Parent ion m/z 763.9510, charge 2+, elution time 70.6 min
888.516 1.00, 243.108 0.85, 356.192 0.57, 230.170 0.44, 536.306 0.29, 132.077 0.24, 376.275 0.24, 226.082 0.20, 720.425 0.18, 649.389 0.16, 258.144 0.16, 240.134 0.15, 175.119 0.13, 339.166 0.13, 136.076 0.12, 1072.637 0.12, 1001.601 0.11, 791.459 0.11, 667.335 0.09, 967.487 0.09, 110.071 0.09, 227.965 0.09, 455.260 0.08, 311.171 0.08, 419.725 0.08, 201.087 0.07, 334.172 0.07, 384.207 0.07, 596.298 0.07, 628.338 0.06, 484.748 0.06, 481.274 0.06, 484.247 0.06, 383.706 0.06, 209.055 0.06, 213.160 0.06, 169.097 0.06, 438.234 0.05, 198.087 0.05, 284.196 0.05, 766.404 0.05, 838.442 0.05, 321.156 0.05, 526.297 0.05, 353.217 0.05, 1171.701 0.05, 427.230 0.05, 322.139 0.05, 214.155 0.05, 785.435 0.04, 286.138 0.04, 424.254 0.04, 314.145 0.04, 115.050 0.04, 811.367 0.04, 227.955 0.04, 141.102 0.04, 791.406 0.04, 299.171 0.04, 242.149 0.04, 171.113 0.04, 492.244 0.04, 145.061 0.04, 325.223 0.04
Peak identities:
y1 +K(+229.16): 376.275
y2 +C(+57.02): 536.306
y3 +L: 649.389
y4 +A: 720.425
y5 +A: 791.459
y6 +P: 888.516
y7 +L: 1001.601
y8 +A: 1072.637
y9 +V: 1171.701
b2 +NQ: 243.108
b3 +L: 356.192
b4 +V: 455.260
b5 +A: 526.297
b2-NH3: 226.082
b3-NH3: 339.166
b4-NH3: 438.234
PA-CO internal: 141.102
PA internal: 169.097
VA internal: 171.113
LV internal: 213.160
QL-CO internal: 214.155
PAA internal: 240.134
QL internal: 242.149
LVA internal: 284.196
ALPA internal: 353.217
intact tag: 230.170
Possible sequences: {"NQLVALPAALC(+57.02)K(+229.16)": "99%"}
Modifications: carbamidomethylation on C11 and a TMT 6/10/11-plex tag on K12
Formula: C65[13C]4H120N17[15N]O18S
Precursor mass error: +1.4 ppm
Backbone bonds with an ion: 10 of 11
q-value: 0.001
Species: Drosophila melanogaster
Precursor neutral mass: 1525.887 Da

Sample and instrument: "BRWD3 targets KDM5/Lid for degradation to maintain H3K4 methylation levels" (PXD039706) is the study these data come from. In terms of species, the sample is from Drosophila melanogaster. Protease for the digest: trypsin. The instrument in this experiment was Orbitrap Fusion; ions were fragmented by HCD.